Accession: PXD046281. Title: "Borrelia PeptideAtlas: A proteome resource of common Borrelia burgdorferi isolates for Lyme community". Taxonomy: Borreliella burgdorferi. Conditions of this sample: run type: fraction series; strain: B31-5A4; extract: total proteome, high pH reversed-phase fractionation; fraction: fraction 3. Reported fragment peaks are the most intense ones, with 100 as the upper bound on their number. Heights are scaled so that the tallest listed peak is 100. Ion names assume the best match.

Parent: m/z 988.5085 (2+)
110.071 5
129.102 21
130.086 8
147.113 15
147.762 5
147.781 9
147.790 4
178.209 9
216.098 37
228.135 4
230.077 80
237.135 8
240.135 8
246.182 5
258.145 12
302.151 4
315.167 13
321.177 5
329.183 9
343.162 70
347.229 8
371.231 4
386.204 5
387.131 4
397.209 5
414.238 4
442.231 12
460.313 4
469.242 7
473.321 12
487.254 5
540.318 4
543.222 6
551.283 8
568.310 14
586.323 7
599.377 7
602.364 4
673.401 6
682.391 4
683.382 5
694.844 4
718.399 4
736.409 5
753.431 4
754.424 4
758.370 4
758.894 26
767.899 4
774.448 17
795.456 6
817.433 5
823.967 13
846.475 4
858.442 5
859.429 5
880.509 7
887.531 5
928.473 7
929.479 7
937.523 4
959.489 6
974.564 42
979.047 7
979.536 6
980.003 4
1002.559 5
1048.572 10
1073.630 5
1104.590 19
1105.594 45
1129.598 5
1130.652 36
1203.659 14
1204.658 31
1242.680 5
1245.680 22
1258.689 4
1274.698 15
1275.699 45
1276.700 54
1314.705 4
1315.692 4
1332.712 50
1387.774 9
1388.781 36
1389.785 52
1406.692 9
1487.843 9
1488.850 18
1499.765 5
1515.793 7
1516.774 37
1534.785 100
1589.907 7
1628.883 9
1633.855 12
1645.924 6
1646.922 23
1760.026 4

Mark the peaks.
| m/z | ion |
|---|---|
| 147.113 | y1+ |
| 473.321 | y4+ |
| 602.364 | y5+ |
| 673.401 | y6+ |
| 774.448 | y7+ |
| 887.531 | y8+ |
| 974.564 | y9+ |
| 1073.630 | y10+ |
| 1130.652 | y11+ |
| 1245.680 | y12+ |
| 1332.712 | y13+ |
| 1534.785 | y14+ |
| 767.899 | y14++ |
| 1633.855 | y15+ |
| 817.433 | y15++ |
| 230.077 | b2+ |
| 343.162 | b3+ |
| 442.231 | b4+ |
| 129.102 | y1-H2O+ |
| 130.086 | y1-NH3+ |
| 1314.705 | y13-H2O+ |
| 1315.692 | y13-NH3+ |
| 1516.774 | y14-H2O+ |
| 758.894 | y14-H2O++ |
| 315.167 | a3+ |
| 414.238 | a4+ |
| 980.003 | precursor-NH3++ |
| 228.135 | internal NL |
| 302.151 | internal VW(+15.99) |

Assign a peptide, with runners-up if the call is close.
#1 DNLVW(+15.99)SDGVSITAEGIRK (prob. 99%)

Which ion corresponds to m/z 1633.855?
The ion at m/z 1633.855 is y15+, corresponding to the last 15 residues (VWSDGVSITAEGIRK), charge 1+.

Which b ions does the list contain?
b2, b3 and b4.

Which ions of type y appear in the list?
y1, y4, y5, y6, y7, y8, y9, y10, y11, y12, y13, y14 and y15.

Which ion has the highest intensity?
The m/z 1534.785 peak is y14+, meaning the last 14 residues (WSDGVSITAEGIRK), charge 1+.